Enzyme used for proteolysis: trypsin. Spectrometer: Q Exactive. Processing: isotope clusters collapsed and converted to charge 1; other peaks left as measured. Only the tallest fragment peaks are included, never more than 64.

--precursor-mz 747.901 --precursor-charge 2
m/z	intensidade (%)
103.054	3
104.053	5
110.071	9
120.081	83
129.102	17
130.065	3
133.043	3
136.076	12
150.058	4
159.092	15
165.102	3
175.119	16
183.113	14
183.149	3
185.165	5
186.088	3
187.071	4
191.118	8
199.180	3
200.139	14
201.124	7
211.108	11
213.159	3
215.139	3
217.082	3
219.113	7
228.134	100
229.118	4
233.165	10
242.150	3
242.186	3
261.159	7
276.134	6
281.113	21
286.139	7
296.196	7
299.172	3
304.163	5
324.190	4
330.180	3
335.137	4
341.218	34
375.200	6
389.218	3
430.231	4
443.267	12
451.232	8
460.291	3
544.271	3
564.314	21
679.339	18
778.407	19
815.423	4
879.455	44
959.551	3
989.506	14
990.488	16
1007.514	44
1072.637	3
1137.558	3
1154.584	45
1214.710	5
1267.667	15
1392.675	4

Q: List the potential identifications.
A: LNLFQTVDLFER
Posterior probability: 0.99
Alternatives: none

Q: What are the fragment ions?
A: 120.08 F immonium, 175.12 y1, 183.11 int TV-H2O, 200.14 a2, 201.12 int TV, 211.11 b2-NH3, 228.13 b2, 229.12 int DL, 233.17 int LF-CO, 261.16 int LF, 276.13 int FQ, 304.16 y2, 324.19 b3-NH3, 341.22 b3, 375.20 int NLF, 389.22 int LFQ, 451.23 y3, 564.31 y4, 679.34 y5, 778.41 y6, 879.46 y7, 989.51 y8-H2O, 990.49 y8-NH3, 1007.51 y8, 1137.56 y9-NH3, 1154.58 y9, 1267.67 y10

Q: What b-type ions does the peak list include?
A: b2 and b3.